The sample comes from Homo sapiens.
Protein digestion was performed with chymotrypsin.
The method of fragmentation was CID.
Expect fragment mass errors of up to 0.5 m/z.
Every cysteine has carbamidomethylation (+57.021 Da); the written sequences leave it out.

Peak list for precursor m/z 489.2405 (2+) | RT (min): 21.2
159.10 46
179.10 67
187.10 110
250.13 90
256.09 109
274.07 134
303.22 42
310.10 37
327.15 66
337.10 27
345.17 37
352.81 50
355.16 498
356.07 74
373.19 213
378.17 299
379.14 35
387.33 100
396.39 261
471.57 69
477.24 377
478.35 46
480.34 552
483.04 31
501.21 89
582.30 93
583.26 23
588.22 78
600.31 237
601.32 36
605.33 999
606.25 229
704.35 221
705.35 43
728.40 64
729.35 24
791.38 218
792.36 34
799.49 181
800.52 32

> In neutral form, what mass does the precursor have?
Multiplying (m/z − 1.00728) by 2 gives a neutral mass of 976.466 Da.

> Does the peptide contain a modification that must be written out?
No modifications to list.

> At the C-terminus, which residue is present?
Cysteine [C].

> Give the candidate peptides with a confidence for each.
1. DASVQVKAC, secure, 99%

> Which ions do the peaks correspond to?
| m/z | ion |
|---|---|
| 179.10 | y1 |
| 250.13 | y2 |
| 378.17 | y3 |
| 477.24 | y4 |
| 605.33 | y5 |
| 303.22 | y5^2 |
| 704.35 | y6 |
| 352.81 | y6^2 |
| 791.38 | y7 |
| 396.39 | y7^2 |
| 187.10 | b2 |
| 274.07 | b3 |
| 373.19 | b4 |
| 501.21 | b5 |
| 600.31 | b6 |
| 728.40 | b7 |
| 799.49 | b8 |
| 588.22 | y5-NH3 |
| 387.33 | y7-H2O^2 |
| 256.09 | b3-H2O |
| 355.16 | b4-H2O |
| 582.30 | b6-H2O |
| 159.10 | a2 |
| 345.17 | a4 |
| 480.34 | precursor-H2O^2 |
| 356.07 | b4-H2O M+1 |
| 379.14 | y3 M+1 |
| 478.35 | y4 M+1 |
| 601.32 | b6 M+1 |
| 606.25 | y5 M+1 |
| 705.35 | y6 M+1 |
| 729.35 | b7 M+1 |
| 792.36 | y7 M+1 |
| 800.52 | b8 M+1 |